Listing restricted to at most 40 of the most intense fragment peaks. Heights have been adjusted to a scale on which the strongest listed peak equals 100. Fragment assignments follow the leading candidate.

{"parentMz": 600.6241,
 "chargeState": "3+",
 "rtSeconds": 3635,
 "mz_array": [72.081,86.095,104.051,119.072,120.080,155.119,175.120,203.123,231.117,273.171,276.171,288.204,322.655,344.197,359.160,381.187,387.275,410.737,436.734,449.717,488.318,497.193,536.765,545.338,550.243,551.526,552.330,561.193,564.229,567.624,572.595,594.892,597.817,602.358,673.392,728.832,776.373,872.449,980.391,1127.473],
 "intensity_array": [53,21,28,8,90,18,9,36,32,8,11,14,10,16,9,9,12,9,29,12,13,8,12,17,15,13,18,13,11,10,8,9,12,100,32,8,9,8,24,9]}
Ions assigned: 175.120 is y1 +R; 288.204 is y2 +L; 387.275 is y3 +V; 488.318 is y4 +T; 545.338 is y5 +G; 273.171 is y5(2+); 602.358 is y6 +G; 673.392 is y7 +A; 410.737 is y8(2+) +F; 728.832 is y13(2+); 231.117 is b2 +VM; 344.197 is b3 +L; 980.391 is b8; 1127.473 is b9 +F; 564.229 is b9(2+); 776.373 is y14-H2O(2+); 203.123 is a2; 72.081 is imm(V); 86.095 is imm(L/I); 104.051 is imm(M); 120.080 is imm(F)
Match: VMLYHQGC(triox)FAGGTVLR
Reliability: 0.85
Could also be: something else (confidence 0.15)
Chemical formula: C78H122N22O23S2 | Precursor neutral mass: 1798.850 Da

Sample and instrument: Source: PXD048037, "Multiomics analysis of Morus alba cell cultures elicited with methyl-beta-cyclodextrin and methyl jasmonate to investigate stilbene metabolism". The sample material stems from Morus alba. Recorded for this sample: material: suspension culture cells; extract: total protein, phenol extraction, tryptic digest. Cleavage enzyme: trypsin. The spectra come from 6550 iFunnel Q-TOF LC/MS, and fragmentation was by CID.